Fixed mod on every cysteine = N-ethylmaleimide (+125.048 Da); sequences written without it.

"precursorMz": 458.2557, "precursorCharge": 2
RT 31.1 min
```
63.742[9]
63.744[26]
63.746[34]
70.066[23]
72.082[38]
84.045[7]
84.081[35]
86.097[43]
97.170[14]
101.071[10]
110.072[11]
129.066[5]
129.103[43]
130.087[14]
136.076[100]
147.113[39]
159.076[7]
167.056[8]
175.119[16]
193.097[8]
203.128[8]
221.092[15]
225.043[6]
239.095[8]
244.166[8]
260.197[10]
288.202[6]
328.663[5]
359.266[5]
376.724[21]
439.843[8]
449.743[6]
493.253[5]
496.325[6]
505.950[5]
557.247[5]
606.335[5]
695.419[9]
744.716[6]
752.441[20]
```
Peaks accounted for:
m/z 147.11: y(1)
m/z 260.20: y(2)
m/z 359.27: y(3)
m/z 496.33: y(4)
m/z 695.42: y(6)
m/z 752.44: y(7)
m/z 376.72: y(7)++
m/z 221.09: b(2)
m/z 557.25: b(5)
m/z 328.66: b(6)++
m/z 129.10: y(1)-H2O
m/z 130.09: y(1)-NH3
m/z 193.10: a(2)
m/z 449.74: precursor-NH3++
m/z 129.07: int GA
m/z 72.08: V immonium
m/z 84.05: Q-NH3 immonium
m/z 84.08: K-NH3 immonium
m/z 86.10: L/I immonium
m/z 101.07: Q immonium
m/z 110.07: H immonium
m/z 136.08: Y immonium
Putative peptide: YGAQHVIK (99%)
Modified residues: none | Calculated monoisotopic mass: 914.4974 Da | Precursor mass error: -0.6 ppm | Bond coverage: 6 of 7 | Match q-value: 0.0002 | Taxon: Drosophila melanogaster | Neutral mass: 914.497 Da

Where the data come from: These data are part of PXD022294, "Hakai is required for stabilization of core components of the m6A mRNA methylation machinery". Species of origin: Drosophila melanogaster. Conditions of this sample: strain: S2R+; material: cells; genotype: control knockdown (lacZ dsRNA). The digest was prepared with trypsin. Spectra were recorded on Q Exactive Plus using HCD fragmentation.